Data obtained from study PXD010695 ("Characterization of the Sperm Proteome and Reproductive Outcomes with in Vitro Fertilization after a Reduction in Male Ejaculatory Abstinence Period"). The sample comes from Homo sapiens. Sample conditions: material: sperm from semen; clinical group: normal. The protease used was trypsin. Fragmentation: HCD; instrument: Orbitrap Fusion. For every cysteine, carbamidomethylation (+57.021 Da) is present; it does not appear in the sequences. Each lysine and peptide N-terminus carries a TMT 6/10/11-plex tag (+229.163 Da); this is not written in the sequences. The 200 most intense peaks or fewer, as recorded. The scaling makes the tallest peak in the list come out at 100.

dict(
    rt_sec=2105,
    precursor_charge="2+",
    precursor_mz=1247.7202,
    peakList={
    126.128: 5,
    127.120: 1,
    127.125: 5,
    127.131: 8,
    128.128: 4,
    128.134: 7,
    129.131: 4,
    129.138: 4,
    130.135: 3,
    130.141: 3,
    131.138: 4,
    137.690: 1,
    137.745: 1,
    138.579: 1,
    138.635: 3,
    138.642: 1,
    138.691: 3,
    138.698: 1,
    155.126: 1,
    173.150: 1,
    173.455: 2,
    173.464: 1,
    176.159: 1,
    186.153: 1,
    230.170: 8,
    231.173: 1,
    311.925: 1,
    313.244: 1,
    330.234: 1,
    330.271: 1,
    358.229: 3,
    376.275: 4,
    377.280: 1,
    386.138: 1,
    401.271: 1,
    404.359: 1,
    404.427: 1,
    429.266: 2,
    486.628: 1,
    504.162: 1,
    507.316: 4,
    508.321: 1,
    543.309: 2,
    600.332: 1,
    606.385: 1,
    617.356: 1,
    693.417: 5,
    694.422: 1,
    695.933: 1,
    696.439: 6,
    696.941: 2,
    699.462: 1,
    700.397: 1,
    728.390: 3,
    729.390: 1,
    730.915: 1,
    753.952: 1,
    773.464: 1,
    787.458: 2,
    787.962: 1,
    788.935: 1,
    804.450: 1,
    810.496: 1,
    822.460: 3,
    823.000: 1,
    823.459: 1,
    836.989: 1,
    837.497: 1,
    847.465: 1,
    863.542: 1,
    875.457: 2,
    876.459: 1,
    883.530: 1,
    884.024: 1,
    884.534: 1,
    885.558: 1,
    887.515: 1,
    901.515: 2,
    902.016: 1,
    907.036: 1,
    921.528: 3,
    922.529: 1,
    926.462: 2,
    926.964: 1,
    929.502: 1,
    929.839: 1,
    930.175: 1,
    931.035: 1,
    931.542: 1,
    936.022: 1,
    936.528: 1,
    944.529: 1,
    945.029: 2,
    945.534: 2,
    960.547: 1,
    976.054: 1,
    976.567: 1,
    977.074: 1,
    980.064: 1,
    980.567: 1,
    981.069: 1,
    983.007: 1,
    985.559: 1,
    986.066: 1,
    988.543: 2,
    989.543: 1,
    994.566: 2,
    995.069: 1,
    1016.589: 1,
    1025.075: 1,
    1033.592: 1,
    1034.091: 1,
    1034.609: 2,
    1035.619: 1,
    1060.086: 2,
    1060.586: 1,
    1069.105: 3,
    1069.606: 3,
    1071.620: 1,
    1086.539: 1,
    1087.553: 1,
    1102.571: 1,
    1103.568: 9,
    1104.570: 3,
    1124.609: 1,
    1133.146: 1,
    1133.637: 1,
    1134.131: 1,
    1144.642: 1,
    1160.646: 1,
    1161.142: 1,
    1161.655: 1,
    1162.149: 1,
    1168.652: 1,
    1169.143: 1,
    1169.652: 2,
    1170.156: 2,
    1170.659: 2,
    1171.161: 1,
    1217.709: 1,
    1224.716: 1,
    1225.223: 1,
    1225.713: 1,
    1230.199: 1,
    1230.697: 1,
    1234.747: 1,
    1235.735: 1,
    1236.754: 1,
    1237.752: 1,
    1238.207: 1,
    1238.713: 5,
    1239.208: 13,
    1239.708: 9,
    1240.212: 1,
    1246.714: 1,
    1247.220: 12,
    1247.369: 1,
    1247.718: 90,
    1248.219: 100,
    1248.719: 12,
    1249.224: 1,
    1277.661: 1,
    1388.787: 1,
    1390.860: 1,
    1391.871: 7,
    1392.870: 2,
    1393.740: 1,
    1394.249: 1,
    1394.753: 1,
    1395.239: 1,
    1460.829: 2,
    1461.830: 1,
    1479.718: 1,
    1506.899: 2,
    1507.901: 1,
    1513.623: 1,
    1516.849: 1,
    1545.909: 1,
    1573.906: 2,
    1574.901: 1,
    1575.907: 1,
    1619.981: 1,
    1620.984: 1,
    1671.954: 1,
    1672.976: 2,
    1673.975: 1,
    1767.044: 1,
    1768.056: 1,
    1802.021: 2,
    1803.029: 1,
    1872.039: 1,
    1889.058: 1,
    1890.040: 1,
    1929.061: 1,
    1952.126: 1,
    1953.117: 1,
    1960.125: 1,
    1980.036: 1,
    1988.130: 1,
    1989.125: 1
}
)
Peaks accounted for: 376.275 is y1+, 507.316 is y2+, 606.385 is y3+, 693.417 is y4+, 822.460 is y5+, 921.528 is y6+, 1034.609 is y7+, 1391.871 is y8+, 696.439 is y8++, 1506.899 is y9+, 753.952 is y9++, 1619.981 is y10+, 810.496 is y10++, 1767.044 is y11+, 884.024 is y11++, 1952.126 is y13+, 976.567 is y13++, 1033.592 is y14++, 1069.105 is y15++, 358.229 is b1+, 429.266 is b2+, 543.309 is b3+, 600.332 is b4+, 728.390 is b5+, 875.457 is b6+, 988.543 is b7+, 1103.568 is b8+, 1460.829 is b9+, 730.915 is b9++, 1573.906 is b10+, 787.458 is b10++, 1672.976 is b11+, 836.989 is b11++, 1802.021 is b12+, 901.515 is b12++, 1889.058 is b13+, 945.029 is b13++, 1988.130 is b14+, 994.566 is b14++, 1060.086 is b15++, 804.450 is y5-H2O+, 1025.075 is y14-NH3++, 1086.539 is b8-NH3+, 1872.039 is b13-NH3+, 936.022 is b13-H2O++, 985.559 is b14-H2O++, 330.234 is a1+, 401.271 is a2+, 700.397 is a5+, 847.465 is a6+, 960.547 is a7+, 1545.909 is a10+, 1960.125 is a14+, 1238.713 is parent-H2O++, 1239.208 is parent-NH3++, 1247.718 is parent++, 699.462 is IDKL internal, 230.170 is tag ion, 126.128 is reporter ion, 127.120 is reporter ion, 127.125 is reporter ion, 127.131 is reporter ion, 128.128 is reporter ion, 128.134 is reporter ion, 129.131 is reporter ion, 129.138 is reporter ion, 130.135 is reporter ion, 130.141 is reporter ion, 131.138 is reporter ion, 231.173 is tag ion isotope, 377.280 is y1+ isotope, 508.321 is y2+ isotope, 694.422 is y4+ isotope, 696.941 is y8++ isotope, 729.390 is b5+ isotope, 787.962 is b10++ isotope, 823.459 is y5+ isotope, 837.497 is b11++ isotope, 876.459 is b6+ isotope, 884.534 is y11++ isotope, 902.016 is b12++ isotope, 922.529 is y6+ isotope, 936.528 is b13-H2O++ isotope, 945.534 is b13++ isotope, 977.074 is y13++ isotope, 986.066 is b14-H2O++ isotope, 989.543 is b7+ isotope, 995.069 is b14++ isotope, 1034.091 is y14++ isotope, 1035.619 is y7+ isotope, 1060.586 is b15++ isotope, 1069.606 is y15++ isotope, 1104.570 is b8+ isotope, 1239.708 is parent-NH3++ isotope, 1240.212 is parent-NH3++ 2nd isotope, 1248.219 is parent++ isotope, 1248.719 is parent++ 2nd isotope, 1249.224 is parent++ 3rd isotope, 1392.870 is y8+ isotope, 1461.830 is b9+ isotope, 1507.901 is y9+ isotope, 1574.901 is b10+ isotope, 1575.907 is b10+ 2nd isotope, 1620.984 is y10+ isotope, 1673.975 is b11+ isotope, 1768.056 is y11+ isotope, 1803.029 is b12+ isotope, 1953.117 is y13+ isotope, 1989.125 is b14+ isotope
Matches:
  QANGQFIDKLVESVMK [0.99]
Modifications: only the fixed ones | Monoisotopic mass: 2493.4234 Da | Error: +1.0 ppm | Bonds covered: 15 of 15 | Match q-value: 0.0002 | Protein: A-kinase anchor protein 4 (AKAP4, Q5JQC9) | Precursor neutral mass: 2493.426 Da | Order not shown by the fragments: none